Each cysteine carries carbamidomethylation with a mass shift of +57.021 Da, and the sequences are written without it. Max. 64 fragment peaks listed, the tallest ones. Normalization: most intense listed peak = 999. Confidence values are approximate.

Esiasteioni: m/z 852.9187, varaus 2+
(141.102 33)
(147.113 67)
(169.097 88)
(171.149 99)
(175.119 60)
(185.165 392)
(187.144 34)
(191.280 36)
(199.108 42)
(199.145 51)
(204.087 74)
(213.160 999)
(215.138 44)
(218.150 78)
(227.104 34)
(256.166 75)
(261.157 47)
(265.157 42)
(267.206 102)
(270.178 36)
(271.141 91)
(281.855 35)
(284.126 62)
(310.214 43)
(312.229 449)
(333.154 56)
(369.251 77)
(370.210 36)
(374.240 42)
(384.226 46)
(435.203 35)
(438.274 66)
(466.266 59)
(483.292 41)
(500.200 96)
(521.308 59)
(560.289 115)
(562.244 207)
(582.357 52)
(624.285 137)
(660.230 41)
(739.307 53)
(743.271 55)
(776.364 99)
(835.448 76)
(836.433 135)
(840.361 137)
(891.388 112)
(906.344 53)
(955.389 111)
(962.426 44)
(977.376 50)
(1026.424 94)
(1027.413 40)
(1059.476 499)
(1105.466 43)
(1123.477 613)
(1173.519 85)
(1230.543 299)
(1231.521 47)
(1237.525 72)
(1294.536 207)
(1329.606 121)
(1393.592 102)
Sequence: VLVVGNPAN[Deamidated]TN[Deamidated]CM[Oxidation]VAK
Estimated confidence: 0.99
PTMs: deamidation on N9, deamidation on N11 and oxidation on M13 | Chemical formula: C71H121N19O25S2 | Monoisotopic mass: 1703.8222 Da | Mass error: +0.4 ppm | Cleavages seen: 12 of 15 | Measured neutral mass: 1703.823 Da
Fragment matches: [(141.102, "internal PA-CO"), (147.113, "y1"), (169.097, "internal PA"), (171.149, "internal VV-CO"), (185.165, "a2"), (199.145, "internal VV"), (213.160, "b2"), (218.150, "y2"), (256.166, "internal VVG"), (271.141, "internal VGN"), (284.126, "internal PAN[Deamidated]"), (312.229, "b3"), (369.251, "internal LVVG"), (370.210, "internal VVGN"), (500.200, "internal PAN[Deamidated]TN[Deamidated]"), (560.289, "y5-CH4SO"), (562.244, "y10²⁺"), (582.357, "b6"), (624.285, "y5"), (660.230, "internal PAN[Deamidated]TN[Deamidated]C"), (739.307, "y6"), (776.364, "y7-CH4SO"), (840.361, "y7"), (891.388, "y8-CH4SO"), (955.389, "y8"), (962.426, "y9-CH4SO"), (1026.424, "y9"), (1059.476, "y10-CH4SO"), (1105.466, "y10-H2O"), (1123.477, "y10"), (1173.519, "y11-CH4SO"), (1230.543, "y12-CH4SO"), (1237.525, "y11"), (1294.536, "y12"), (1329.606, "y13-CH4SO")]

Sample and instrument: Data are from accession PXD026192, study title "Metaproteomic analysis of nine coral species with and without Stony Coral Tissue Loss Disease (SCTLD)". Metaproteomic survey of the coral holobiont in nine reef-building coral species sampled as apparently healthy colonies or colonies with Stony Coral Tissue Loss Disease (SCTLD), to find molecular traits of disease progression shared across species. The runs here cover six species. Proteolysis: trypsin. Acquisition instrument: Orbitrap Fusion Lumos.